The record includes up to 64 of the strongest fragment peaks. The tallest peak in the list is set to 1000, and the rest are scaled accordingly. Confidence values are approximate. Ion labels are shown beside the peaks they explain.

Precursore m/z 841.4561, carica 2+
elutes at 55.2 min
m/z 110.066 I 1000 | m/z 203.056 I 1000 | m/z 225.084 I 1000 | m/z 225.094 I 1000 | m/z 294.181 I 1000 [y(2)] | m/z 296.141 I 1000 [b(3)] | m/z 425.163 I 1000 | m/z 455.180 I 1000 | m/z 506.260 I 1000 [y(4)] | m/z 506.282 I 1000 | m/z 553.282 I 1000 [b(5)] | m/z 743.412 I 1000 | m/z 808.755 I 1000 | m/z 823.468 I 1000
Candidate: SHAEKPLVGSVAPDFK
Est. probability: 75%
Close rivals: none found
Neutral mass: 1680.898 Da

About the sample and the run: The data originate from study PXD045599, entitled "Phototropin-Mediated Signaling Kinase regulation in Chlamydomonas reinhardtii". The analysed material came from Chlamydomonas reinhardtii. The digesting enzyme was trypsin. The instrument was TripleTOF 5600.